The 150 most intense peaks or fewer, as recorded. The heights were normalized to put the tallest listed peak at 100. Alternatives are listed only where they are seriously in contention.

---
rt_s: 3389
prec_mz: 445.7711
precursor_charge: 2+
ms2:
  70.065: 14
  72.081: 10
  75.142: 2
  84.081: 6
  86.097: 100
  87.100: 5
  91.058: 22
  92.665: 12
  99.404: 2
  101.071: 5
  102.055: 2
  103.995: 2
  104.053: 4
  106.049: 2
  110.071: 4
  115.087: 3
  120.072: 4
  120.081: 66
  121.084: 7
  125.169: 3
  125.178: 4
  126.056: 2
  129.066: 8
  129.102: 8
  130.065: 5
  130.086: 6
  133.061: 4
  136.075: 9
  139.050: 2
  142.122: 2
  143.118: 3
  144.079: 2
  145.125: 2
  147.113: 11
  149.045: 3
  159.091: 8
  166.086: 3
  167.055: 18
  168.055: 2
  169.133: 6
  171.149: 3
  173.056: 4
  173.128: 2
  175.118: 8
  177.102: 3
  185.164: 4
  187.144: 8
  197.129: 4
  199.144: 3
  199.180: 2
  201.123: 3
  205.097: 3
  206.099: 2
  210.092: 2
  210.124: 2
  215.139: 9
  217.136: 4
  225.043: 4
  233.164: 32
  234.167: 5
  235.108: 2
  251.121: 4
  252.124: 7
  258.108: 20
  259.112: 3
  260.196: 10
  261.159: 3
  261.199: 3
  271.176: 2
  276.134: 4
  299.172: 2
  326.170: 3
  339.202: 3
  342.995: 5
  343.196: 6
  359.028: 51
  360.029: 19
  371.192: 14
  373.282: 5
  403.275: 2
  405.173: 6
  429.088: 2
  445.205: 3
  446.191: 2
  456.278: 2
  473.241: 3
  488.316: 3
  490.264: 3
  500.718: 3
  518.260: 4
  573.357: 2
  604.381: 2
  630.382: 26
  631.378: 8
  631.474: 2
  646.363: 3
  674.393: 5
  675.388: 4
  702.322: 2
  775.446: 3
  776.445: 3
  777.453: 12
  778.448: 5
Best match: LFGAEILK, 70%
Measured neutral mass: 889.528 Da
Labelled peaks: 86.097 is L/I immonium, 120.081 is F immonium, 233.164 is a2, 630.382 is y6, 258.108 is int GAE, 371.192 is int GAEI, 777.453 is y7, 147.113 is y1, 260.196 is y2, 129.102 is y1-H2O, 121.084 is F immonium 13C, 405.173 is int FGAE, 130.086 is y1-NH3, 84.081 is K-NH3 immonium, 373.282 is y3, 87.100 is L/I immonium 13C, 234.167 is a2 13C, 518.260 is b5, 276.134 is int FGA, 259.112 is int GAE 13C, 261.199 is y2 13C, 261.159 is b2, 490.264 is a5, 102.055 is E immonium, 573.357 is y5

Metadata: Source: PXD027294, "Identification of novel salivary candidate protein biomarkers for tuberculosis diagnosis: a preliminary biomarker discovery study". Biological source: Homo sapiens. Recorded for this sample: material: saliva. Peptides were produced with trypsin as the protease. How were the spectra acquired? On Q Exactive, using HCD.